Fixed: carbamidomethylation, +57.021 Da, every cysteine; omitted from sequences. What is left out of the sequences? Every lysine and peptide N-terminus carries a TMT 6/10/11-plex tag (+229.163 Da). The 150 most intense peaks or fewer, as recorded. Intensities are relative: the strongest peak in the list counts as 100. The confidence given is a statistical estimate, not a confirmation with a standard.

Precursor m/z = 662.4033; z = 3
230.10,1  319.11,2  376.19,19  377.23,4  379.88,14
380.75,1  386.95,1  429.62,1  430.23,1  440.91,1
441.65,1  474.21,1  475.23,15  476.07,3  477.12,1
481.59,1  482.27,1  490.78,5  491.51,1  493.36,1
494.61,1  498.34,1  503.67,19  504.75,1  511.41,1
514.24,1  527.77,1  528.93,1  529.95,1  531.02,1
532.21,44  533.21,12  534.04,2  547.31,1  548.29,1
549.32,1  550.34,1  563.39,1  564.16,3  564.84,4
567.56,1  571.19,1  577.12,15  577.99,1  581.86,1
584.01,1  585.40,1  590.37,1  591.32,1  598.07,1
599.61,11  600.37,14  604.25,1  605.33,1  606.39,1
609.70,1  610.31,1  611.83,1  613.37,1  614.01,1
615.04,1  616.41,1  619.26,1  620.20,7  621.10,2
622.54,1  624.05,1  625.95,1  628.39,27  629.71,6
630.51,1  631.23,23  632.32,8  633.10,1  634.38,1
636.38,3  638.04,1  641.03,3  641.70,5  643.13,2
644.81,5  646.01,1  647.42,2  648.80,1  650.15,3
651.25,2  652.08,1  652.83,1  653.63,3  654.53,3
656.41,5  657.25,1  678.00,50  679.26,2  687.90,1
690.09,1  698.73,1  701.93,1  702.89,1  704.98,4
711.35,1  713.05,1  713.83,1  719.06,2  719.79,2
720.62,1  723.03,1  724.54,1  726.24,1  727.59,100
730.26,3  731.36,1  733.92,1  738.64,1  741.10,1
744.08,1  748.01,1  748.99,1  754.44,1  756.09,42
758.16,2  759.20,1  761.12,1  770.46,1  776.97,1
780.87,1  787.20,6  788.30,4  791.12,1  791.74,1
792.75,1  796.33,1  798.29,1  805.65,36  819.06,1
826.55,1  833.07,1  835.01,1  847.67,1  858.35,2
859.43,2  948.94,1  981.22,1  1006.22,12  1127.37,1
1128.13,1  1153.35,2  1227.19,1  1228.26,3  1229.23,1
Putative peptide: IGLHSGSVFAGVVGVK
Probability correct: 0.99
Modifications: only the fixed ones | Calculated mass: 1984.1875 Da | Precursor mass error: +0.3 ppm | Matched intensity: 65% | Bond coverage: 9 of 15 | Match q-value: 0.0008 | From protein: Guanylate cyclase soluble subunit alpha-1 (Gucy1a1, Q9ERL9) | Measured neutral mass: 1984.188 Da | Residues whose order the peaks leave open: I1-H4, S5-V8
Annotation: 376.19 [y1]; 377.23 [y1 13C]; 475.23 [y2]; 476.07 [y2 13C]; 490.78 [b8++]; 503.67 [y8++]; 532.21 [y3]; 533.21 [y3 13C]; 564.16 [b9++]; 599.61 [b10++]; 628.39 [b11++]; 631.23 [y4]; 650.15 [b4]; 656.41 [prec-H2O+++]; 678.00 [b12++]; 727.59 [b13++]; 730.26 [y5]; 731.36 [y5 13C]; 756.09 [b14++]; 805.65 [b15++]

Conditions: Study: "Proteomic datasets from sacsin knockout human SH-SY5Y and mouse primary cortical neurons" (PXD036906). Organism: Mus musculus. Protease: trypsin. MS/MS fragmentation: CID. Fragment tolerance: 0.5 m/z.